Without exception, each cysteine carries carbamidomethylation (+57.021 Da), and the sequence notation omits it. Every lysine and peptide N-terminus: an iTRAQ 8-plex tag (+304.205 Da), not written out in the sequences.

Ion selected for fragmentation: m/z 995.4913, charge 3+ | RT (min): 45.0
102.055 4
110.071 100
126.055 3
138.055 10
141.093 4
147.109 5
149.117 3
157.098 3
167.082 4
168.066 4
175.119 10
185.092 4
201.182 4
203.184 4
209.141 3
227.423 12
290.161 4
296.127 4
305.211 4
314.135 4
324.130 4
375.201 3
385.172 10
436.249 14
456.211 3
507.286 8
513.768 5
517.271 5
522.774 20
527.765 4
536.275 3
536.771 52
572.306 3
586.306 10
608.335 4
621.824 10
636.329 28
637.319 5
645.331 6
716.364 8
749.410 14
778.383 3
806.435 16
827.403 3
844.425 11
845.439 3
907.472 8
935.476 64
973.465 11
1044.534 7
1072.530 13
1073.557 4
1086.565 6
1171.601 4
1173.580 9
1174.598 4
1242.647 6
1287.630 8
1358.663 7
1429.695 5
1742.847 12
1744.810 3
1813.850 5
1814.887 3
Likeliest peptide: MAEIGEHVAPSEAANSLEQAQAAAER [almost certain]
Mods: only the fixed ones
Formula: C117[13C]7H202N37[15N]O45S
Calculated monoisotopic mass: 2983.4612 Da
Intensity explained: 80%
Precursor neutral mass: 2983.452 Da
Stretches of unproven order: P10-E12, A24-E25
Peak labels: 102.06 [imm E], 110.07 [imm H], 157.10 [int(PS-CO)], 167.08 [int(PS-H2O)], 175.12 [y1], 185.09 [int(PS)], 305.21 [tag ion], 314.14 [int(PSE)], 324.13 [int(GEH)], 375.20 [y3], 385.17 [int(APSE)], 436.25 [b1], 507.29 [b2], 517.27 [y5], 527.77 [b7-H2O++], 536.77 [b7++], 586.31 [b8++], 608.34 [a3], 621.82 [b9++], 636.33 [b3], 645.33 [y6], 716.36 [y7], 749.41 [b4], 778.38 [b12++], 806.44 [b5], 827.40 [y8-NH3], 844.43 [y8], 935.48 [b6], 973.47 [y9], 1044.53 [a7], 1072.53 [b7], 1086.57 [y10], 1171.60 [b8], 1173.58 [y11], 1242.65 [b9], 1287.63 [y12], 1358.66 [y13], 1429.70 [y14], 1742.85 [y17], 1813.85 [y18]

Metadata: The sample originates from Capra hircus. Sample conditions: strain: Anhui white goat; material: ovary; itraq mix: prepubertal and pubertal ovaries. The peptides result from digestion with trypsin. MS instrument: Q Exactive HF.